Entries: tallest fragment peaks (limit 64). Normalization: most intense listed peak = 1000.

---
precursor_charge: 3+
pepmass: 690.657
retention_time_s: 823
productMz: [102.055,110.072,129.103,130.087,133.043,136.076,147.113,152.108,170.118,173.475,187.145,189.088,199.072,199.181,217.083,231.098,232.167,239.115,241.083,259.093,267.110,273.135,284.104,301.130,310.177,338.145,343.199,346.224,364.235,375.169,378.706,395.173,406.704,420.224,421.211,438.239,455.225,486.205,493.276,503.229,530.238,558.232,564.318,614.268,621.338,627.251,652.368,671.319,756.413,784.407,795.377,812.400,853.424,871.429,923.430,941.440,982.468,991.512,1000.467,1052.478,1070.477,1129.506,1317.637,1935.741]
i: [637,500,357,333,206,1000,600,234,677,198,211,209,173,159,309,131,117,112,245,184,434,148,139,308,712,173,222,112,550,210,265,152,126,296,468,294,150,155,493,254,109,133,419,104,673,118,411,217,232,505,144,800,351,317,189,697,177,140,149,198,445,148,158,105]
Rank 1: IIHEAGYSEEEC[Carbamidomethyl]K[hydroxyisobutyryl]QYK (prob. 90%)
Chemical formula: C90H136N22O32S
Matched intensity: 79%
Bonds covered: 13 of 15
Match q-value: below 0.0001
Source protein: Guanine nucleotide-binding protein G(i) subunit alpha-1 (Gnai1, B2RSH2)
Taxon: Mus musculus
Peak identities: imm. Y 136.076 | y5 812.400 | y2 310.177 | y6 941.440 | b6 621.338 | imm. E 102.055 | y1 147.113 | b3 364.235 | b7 784.407 | imm. H 110.072 | b4 493.276 | y3-NH3 421.211 | y7 1070.477 | internal HE 267.110 | b5 564.318 | y4 652.368 | y1-H2O 129.103 | b8-H2O 853.424 | y1-NH3 130.087 | b8 871.429 | internal SE 217.083 | y3-H2O 420.224 | y3 438.239 | internal C[Carbamidomethyl]K[hydroxyisobutyryl]Q 503.229 | internal EE-H2O 241.083 | internal K[hydroxyisobutyryl]Q 343.199 | internal C[Carbamidomethyl]K[hydroxyisobutyryl] 375.169 | internal SE-CO 189.088 | imm. C(cam) 133.043 | y7-H2O 1052.478 | y6-H2O 923.430 | internal EE 259.093 | b9-H2O 982.468 | internal SE-H2O 199.072 | internal HEA 338.145 | a2 199.181 | b9 1000.467 | b10 1129.506 | y5-NH3 795.377 | internal EE-CO 231.098 | y5 2+ 406.704 | b3-H2O 346.224 | internal HE-CO 239.115

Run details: The material is from Mus musculus. Proteins were subjected to digestion with trypsin. Setup: Q Exactive Plus, HCD.